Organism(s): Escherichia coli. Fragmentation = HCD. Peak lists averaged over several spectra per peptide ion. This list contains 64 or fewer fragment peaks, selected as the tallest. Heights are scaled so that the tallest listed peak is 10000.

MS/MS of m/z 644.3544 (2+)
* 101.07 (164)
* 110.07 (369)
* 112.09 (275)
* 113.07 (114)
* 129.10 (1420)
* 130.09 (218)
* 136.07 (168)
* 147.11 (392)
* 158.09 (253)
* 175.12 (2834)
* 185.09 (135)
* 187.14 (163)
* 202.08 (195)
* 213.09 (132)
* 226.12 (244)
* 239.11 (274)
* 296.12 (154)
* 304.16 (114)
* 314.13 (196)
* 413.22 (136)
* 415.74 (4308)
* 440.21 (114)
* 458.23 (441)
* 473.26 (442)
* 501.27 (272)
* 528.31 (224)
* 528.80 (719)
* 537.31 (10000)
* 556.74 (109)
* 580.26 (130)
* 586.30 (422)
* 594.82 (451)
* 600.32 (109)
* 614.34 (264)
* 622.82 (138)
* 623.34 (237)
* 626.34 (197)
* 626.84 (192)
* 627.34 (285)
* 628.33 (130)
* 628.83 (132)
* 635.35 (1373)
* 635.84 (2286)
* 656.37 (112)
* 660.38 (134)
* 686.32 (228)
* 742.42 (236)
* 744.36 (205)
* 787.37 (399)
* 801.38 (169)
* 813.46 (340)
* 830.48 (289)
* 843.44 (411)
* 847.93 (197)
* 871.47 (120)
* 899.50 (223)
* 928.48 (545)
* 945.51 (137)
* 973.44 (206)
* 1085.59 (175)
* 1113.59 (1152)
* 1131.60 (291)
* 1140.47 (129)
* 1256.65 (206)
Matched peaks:
mz,ion
112.09,imm R-NH3
158.09,y1-NH3
175.12,y1
304.16,y2
415.74,y7^2
440.21,b4-H2O
458.23,b4
473.26,y8^2
528.31,y9-H2O^2
528.80,y9-NH3^2
537.31,y9^2
586.30,y10-NH3^2
594.82,y10^2
628.33,b6
635.35,prec-H2O^2
635.84,prec-NH3^2
660.38,y5
742.42,y6-NH3
813.46,y7-NH3
830.48,y7
871.47,b8
928.48,y8-NH3
945.51,y8
1085.59,a10
1113.59,b10
Leading candidate: VDKDAVSRLER [0.99]
Elemental formula: C53H94N18O19 | Calculated mass: 1286.6943 Da | Intensity explained: 75% | From protein: Asparagine--tRNA ligase (asnS, P0A8M0) | Position in protein: 292-302 | Residues the ladder does not order: A5-V6, S7-R8